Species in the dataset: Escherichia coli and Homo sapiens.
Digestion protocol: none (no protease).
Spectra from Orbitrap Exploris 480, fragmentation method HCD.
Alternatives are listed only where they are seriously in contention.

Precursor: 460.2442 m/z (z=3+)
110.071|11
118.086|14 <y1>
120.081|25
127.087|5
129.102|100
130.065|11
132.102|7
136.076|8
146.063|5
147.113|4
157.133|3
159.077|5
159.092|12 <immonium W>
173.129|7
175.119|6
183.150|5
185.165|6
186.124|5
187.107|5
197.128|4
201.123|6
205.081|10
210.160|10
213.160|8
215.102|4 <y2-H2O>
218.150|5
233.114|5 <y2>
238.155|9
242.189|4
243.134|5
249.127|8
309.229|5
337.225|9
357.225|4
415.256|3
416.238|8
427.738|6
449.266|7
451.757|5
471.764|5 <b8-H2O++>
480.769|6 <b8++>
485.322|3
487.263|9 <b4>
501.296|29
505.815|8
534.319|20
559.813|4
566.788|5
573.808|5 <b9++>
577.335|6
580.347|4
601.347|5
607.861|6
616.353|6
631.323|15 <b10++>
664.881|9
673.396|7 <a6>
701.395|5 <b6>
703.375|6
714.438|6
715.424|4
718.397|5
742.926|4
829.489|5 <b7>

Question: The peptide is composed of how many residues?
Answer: It contains 11 residues.

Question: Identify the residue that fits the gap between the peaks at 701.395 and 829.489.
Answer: For a gap of 128.094, the match is lysine (K), with residue mass 128.095.

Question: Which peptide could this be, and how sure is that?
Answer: SRDKTIKMWDV
Certainty: 99%

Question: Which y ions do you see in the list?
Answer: y1 and y2.

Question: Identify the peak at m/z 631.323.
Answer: That peak, m/z 631.323, is b10++: the first 10 residues (SRDKTIKMWD), charge 2+.